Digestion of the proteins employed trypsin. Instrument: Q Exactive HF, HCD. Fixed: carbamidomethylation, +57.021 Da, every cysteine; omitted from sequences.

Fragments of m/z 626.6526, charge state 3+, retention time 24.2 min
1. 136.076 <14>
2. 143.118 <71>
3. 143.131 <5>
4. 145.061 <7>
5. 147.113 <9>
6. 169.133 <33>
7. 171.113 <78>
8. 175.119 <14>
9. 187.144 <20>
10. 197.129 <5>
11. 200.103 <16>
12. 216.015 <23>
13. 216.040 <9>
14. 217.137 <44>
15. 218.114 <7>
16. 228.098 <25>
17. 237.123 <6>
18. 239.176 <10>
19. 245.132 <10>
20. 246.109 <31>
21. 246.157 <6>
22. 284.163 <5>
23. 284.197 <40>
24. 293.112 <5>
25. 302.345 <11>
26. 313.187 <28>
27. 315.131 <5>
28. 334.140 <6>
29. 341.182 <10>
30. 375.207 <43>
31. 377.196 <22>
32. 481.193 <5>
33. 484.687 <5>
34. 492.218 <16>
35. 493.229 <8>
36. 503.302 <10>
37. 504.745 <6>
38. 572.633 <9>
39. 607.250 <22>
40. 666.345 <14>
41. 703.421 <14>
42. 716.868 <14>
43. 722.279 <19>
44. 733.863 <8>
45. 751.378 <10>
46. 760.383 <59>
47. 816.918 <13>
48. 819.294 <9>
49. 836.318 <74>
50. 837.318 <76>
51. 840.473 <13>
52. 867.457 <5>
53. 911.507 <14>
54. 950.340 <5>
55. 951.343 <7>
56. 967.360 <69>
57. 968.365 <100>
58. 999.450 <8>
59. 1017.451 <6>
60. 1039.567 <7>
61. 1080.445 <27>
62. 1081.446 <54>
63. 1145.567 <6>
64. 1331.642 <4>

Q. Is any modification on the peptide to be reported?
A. Negative.

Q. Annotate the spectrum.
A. 147.113 -> y1; 375.207 -> y3; 503.302 -> y4; 703.421 -> y6; 840.473 -> y7; 911.507 -> y8; 1039.567 -> y9; 666.345 -> y11^2; 716.868 -> y12^2; 760.383 -> y13^2; 816.918 -> y14^2; 867.457 -> y15^2; 145.061 -> b2; 246.109 -> b3; 751.378 -> y13-H2O^2; 228.098 -> b3-H2O; 341.182 -> b4-H2O; 218.114 -> a3; 481.193 -> int STYE; 136.076 -> imm Y

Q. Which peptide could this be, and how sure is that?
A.
#1 SGTISTYEQAHSIKPMK, 99%
Likely co-fragmented peptide: AVIMNDDDMAR (2+, m/z 625.78): 171.113 -> b2; 175.119 -> y1; 246.157 -> y2; 284.197 -> b3; 377.196 -> y3; 607.250 -> y5; 722.279 -> y6; 836.318 -> y7; 967.360 -> y8; 1080.445 -> y9